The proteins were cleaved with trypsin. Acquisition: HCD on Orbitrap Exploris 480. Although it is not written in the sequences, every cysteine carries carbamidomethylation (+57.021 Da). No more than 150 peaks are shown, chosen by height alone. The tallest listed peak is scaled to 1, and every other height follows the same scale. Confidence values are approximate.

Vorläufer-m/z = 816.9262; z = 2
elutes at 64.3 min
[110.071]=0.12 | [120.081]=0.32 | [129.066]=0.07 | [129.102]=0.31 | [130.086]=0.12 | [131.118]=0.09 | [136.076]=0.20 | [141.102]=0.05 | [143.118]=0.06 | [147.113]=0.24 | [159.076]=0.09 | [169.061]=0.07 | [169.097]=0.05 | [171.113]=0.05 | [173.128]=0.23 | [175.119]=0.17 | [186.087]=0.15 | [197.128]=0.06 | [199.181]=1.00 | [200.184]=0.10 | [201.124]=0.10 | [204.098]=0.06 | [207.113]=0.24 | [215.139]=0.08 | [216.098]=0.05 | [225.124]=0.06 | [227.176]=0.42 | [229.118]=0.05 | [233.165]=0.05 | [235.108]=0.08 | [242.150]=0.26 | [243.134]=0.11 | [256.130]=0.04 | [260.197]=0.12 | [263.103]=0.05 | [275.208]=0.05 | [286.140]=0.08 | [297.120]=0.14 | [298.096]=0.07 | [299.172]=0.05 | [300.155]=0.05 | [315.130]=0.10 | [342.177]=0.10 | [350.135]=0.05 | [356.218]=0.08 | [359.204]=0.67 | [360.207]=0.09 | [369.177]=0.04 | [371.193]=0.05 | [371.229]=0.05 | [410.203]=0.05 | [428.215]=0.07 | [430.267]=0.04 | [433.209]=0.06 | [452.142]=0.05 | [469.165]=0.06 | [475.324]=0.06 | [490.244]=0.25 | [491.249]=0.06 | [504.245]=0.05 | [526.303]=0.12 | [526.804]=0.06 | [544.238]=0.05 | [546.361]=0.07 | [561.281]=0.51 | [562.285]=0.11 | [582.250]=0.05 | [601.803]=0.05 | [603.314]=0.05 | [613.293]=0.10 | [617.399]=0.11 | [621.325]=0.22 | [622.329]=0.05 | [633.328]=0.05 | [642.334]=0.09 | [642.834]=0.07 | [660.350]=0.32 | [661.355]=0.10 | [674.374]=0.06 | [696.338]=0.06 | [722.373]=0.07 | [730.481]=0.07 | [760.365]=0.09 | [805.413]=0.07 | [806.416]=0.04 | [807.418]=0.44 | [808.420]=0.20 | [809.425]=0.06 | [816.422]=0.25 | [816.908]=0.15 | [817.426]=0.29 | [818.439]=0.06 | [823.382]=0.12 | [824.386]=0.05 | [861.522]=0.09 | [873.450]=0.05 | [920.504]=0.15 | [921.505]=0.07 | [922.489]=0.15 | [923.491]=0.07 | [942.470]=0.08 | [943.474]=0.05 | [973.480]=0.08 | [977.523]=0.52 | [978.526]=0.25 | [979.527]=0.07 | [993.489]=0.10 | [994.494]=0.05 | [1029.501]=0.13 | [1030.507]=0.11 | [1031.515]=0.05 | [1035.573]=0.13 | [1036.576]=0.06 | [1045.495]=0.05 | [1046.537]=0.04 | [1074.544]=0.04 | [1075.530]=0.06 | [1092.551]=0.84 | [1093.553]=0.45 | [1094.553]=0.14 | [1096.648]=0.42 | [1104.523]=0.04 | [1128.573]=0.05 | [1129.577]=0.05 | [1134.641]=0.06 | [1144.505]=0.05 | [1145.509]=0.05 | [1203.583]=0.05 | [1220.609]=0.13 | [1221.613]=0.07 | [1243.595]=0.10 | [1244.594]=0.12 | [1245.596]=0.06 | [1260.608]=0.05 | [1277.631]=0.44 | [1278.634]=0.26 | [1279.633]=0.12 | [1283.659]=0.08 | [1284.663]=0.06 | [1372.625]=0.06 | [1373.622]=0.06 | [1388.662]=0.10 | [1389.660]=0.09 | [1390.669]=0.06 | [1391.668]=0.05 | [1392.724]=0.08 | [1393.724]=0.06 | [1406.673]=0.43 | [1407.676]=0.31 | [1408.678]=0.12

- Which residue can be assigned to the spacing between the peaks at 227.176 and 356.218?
  The difference is 129.042, which corresponds to glutamate (E), residue mass 129.043.

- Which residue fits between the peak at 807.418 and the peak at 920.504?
  Difference 113.086, in line with leucine or isoleucine (L/I) (residue mass 113.084).

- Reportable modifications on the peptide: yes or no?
  Yes. Modification(s): deamidation on N6.

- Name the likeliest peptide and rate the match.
  * IIEGQN[Deamidated]GLFVAMPSR (99%)

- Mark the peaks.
  y1 at 175.119; y3 at 359.204; y4 at 490.244; y5 at 561.281; y6 at 660.350; y7 at 807.418; y8 at 920.504; y9 at 977.523; y10 at 1092.551; y11 at 1220.609; y12 at 1277.631; y13 at 1406.673; b2 at 227.176; b3 at 356.218; y3-NH3 at 342.177; y6-H2O at 642.334; y10-H2O at 1074.544; y10-NH3 at 1075.530; y11-NH3 at 1203.583; y11-H2O²⁺ at 601.803; y12-NH3 at 1260.608; y13-H2O at 1388.662; a2 at 199.181; int(GL-CO) at 143.118; int(GL) at 171.113; int(GQ) at 186.087; int(IE-CO) at 215.139; int(IE-H2O) at 225.124; int(IE) at 243.134; int(N[Deamidated]GL) at 286.140; int(EGQ-H2O) at 297.120; int(IEG) at 300.155; int(EGQ) at 315.130; int(IEGQ) at 428.215; int(N[Deamidated]GLF) at 433.209; imm(F) at 120.081; a2 isotope at 200.184; y3 isotope at 360.207; y4 isotope at 491.249; y5 isotope at 562.285; y6 isotope at 661.355; y7 isotope at 808.420; y7 2nd isotope at 809.425; y8 isotope at 921.505; y9 isotope at 978.526; y9 2nd isotope at 979.527; y10 isotope at 1093.553; y10 2nd isotope at 1094.553; y11 isotope at 1221.613; y12 isotope at 1278.634; y12 2nd isotope at 1279.633; y13-H2O isotope at 1389.660; y13-H2O 2nd isotope at 1390.669; y13-H2O 3rd isotope at 1391.668; y13 isotope at 1407.676; y13 2nd isotope at 1408.678

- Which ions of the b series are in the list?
  b2 and b3.

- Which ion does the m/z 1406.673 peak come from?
  The ion observed at m/z 1406.673 is y13. It represents the last 13 residues (EGQNGLFVAMPSR), charge 1+.

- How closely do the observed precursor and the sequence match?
  The mass error is +2.3 ppm, as the calculated m/z is 816.9243.